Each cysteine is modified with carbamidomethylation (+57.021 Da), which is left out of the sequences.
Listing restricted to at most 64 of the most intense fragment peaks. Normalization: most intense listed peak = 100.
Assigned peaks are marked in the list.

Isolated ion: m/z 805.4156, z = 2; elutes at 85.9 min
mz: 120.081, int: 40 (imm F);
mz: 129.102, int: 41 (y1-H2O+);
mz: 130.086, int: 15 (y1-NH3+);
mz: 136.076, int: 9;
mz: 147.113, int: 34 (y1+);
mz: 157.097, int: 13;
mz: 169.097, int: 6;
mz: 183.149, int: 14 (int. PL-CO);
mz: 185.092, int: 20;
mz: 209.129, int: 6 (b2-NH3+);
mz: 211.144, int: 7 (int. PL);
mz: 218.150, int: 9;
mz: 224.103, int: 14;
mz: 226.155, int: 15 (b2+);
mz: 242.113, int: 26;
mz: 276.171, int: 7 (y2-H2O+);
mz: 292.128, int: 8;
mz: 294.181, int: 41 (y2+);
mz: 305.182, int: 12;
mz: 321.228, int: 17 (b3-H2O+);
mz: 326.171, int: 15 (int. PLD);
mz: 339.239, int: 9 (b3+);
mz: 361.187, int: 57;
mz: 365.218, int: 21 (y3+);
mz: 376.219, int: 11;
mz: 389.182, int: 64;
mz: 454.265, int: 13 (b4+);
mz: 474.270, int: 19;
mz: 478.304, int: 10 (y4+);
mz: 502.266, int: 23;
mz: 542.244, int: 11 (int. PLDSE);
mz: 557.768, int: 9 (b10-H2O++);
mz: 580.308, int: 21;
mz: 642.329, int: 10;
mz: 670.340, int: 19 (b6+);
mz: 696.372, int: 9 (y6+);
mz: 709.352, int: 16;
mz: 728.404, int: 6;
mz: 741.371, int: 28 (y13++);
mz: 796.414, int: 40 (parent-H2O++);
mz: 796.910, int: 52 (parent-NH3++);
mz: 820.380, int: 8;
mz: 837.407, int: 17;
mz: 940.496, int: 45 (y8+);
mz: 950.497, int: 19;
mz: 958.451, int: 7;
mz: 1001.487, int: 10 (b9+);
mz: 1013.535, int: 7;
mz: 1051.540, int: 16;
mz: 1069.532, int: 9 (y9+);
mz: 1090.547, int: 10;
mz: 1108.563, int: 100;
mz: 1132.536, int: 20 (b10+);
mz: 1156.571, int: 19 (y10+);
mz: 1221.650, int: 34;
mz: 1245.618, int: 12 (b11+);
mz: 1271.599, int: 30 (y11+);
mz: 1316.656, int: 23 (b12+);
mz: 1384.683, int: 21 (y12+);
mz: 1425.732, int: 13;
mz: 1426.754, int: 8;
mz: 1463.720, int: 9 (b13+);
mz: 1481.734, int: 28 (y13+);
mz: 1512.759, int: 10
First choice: KPLDSEPFSMLAFK - near certain, 99%
Formula: C75H116N16O21S; Theoretical neutral mass: 1608.8222 Da; Mass error: -3.4 ppm; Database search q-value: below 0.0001; Observed mass: 1608.817 Da

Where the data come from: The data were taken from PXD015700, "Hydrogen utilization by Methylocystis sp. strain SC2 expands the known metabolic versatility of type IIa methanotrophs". The sample analysed here came from Methylocystis hydrogenophila. Sample details: strain: SC2; material: cells. enzyme=trypsin. These spectra were measured on Q Exactive.